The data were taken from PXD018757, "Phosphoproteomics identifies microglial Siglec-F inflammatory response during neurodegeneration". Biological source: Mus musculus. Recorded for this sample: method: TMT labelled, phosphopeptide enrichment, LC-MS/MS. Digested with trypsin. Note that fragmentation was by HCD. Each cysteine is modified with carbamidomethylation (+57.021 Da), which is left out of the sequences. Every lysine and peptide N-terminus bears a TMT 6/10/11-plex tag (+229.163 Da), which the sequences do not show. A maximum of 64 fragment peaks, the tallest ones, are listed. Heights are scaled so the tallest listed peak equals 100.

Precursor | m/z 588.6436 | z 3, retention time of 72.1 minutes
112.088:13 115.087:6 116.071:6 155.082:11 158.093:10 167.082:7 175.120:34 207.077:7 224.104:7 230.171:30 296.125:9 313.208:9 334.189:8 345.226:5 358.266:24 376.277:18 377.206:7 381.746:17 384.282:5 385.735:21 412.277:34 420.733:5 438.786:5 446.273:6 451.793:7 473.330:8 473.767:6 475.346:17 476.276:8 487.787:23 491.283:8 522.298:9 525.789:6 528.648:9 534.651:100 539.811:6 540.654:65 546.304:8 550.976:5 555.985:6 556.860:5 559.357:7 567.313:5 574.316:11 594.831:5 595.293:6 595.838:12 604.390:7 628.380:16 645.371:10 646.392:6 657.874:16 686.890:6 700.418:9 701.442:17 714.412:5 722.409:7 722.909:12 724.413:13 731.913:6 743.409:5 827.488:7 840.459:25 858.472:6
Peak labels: {"412.277": "b2-CH4SO", "175.120": "y1", "230.171": "whole tag", "840.459": "y8-H3PO4", "628.380": "y6-H3PO4", "112.088": "imm R-NH3", "595.838": "y11-H3PO4++", "645.371": "y12-H3PO4++", "158.093": "y1-NH3", "476.276": "b2", "559.357": "y5", "377.206": "b1", "555.985": "parent-H3PO4+++", "446.273": "y4", "345.226": "y3", "743.409": "y7-H3PO4", "567.313": "parent-CH4SO+++", "420.733": "y8-H3PO4++"}
Shortlist: {"M(ox)VPPRPDS(ph)LTGLR": 0.98}
PTMs: oxidation on M1 and phosphorylation on S8
Molecular formula: C70[13C]4H128N20[15N]O24PS
Theoretical neutral mass: 1762.9004 Da
Precursor mass error: +4.9 ppm
Explained intensity: 29%
Bonds covered: 6 of 12
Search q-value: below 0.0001
Measured neutral mass: 1762.909 Da